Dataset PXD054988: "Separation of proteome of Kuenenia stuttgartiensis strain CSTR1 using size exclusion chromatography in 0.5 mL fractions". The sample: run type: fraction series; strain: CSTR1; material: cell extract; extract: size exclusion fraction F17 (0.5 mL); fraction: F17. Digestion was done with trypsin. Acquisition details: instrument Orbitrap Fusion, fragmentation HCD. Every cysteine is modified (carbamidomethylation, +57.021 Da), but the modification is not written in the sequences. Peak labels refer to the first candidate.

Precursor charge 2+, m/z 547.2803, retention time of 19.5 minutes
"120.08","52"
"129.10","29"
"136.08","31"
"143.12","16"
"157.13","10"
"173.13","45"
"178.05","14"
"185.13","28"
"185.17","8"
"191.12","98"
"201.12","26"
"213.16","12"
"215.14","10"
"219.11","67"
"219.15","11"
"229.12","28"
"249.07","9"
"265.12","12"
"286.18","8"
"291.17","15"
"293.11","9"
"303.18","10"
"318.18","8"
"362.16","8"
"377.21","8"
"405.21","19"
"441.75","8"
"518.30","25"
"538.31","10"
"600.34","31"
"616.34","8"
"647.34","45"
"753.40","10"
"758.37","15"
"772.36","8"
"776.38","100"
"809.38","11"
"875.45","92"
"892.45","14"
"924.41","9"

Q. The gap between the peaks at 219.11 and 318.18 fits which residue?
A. The residue matching the gap of 99.07 is valine (V), residue mass 99.07.

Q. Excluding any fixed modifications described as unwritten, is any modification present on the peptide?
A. No, there is none to report.

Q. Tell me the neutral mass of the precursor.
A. 1092.546 Da, where the mass equals 2 times (m/z − 1.00728).

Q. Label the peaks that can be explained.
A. 291.17 (y(3)) | 405.21 (y(4)) | 518.30 (y(5)) | 647.34 (y(6)) | 776.38 (y(7)) | 875.45 (y(8)) | 219.11 (b(2)) | 318.18 (b(3)) | 129.10 (y(1)-H2O) | 758.37 (y(7)-H2O) | 191.12 (a(2)) | 201.12 (int. VE-CO) | 229.12 (int. VE) | 120.08 (Imm-F)

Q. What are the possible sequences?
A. AFVEELNSGK (secure, 99%)

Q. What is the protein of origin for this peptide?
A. DNA gyrase subunit B (gyrB_2, A0A2C9CG64, Kuenenia stuttgartiensis), residues 233 to 242 (shared; other genes: 1).